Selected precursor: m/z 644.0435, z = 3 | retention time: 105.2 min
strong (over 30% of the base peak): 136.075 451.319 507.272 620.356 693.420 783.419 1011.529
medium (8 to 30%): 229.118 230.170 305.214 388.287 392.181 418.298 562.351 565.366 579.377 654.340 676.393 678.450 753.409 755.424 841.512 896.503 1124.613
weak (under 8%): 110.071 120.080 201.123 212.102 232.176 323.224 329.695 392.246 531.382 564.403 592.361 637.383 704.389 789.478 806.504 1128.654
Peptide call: [TMTpro]-SDLYLDLINQK[TMTpro] (0.99)
Chemical formula: C75[13C]14H146N16[15N]4O26; Calculated mass: 1929.1068 Da; Matched intensity: 78%; Backbone bonds with an ion: 10 of 10; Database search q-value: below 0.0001; Protein: Regulator of G-protein signaling 3 (Rgs3, Q9DC04); Position in protein: 950-960; Observed mass: 1929.109 Da
Peak identities: 136.075: imm. Y, 201.123: internal-DL-CO, 229.118: internal-DL, 305.214: whole tag, 392.181: internal-DLY, 392.246: b_1, 451.319: y_1, 507.272: b_2, 562.351: y_2-NH3, 579.377: y_2, 592.361: a_3, 620.356: b_3, 676.393: y_3-NH3, 693.420: y_3, 755.424: a_4, 783.419: b_4, 789.478: y_4-NH3, 806.504: y_4, 896.503: b_5, 1011.529: b_6, 1124.613: b_7

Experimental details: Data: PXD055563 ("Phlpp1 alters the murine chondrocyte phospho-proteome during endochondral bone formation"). The analysed material came from Mus musculus. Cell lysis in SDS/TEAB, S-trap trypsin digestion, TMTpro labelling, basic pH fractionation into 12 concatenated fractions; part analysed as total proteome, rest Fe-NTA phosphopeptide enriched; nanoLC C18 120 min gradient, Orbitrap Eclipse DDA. Sample conditions: material: chondrocytes; extract: total protein (unenriched); fraction: 09. The digest was prepared with trypsin.